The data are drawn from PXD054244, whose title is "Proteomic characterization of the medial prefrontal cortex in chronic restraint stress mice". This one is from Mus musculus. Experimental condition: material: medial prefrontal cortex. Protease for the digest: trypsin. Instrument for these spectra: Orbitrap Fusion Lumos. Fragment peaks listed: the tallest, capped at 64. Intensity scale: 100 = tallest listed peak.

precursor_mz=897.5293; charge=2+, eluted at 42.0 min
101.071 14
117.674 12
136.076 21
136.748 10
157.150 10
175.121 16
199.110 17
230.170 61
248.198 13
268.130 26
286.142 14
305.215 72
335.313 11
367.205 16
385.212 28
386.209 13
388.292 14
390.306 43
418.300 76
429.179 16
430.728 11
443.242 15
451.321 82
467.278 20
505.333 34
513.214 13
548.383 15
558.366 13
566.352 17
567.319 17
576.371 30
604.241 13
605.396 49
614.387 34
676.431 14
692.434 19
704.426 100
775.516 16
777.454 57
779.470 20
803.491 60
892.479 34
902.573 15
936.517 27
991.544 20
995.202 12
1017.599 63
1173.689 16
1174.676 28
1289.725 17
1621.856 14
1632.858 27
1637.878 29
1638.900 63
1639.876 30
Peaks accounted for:
imm. Q 101.071
imm. Y 136.076
whole tag 305.215
a(1) 390.306
b(1) 418.300
y(1) 451.321
b(2) 505.333
a(3) 548.383
b(3)-H2O 558.366
b(3) 576.371
y(2) 614.387
a(4) 676.431
b(4) 704.426
y(3) 777.454
b(5) 803.491
y(4) 892.479
b(6) 902.573
y(5) 991.544
b(7) 1017.599
y(8) 1289.725
Top hit: (tmtpro)-ISAQVVDYYK(tmtpro)
Posterior probability: 0.90
Formula: C71[13C]14H134N14[15N]4O23 | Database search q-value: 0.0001 | Protein's organism: Mus musculus | Measured neutral mass: 1793.044 Da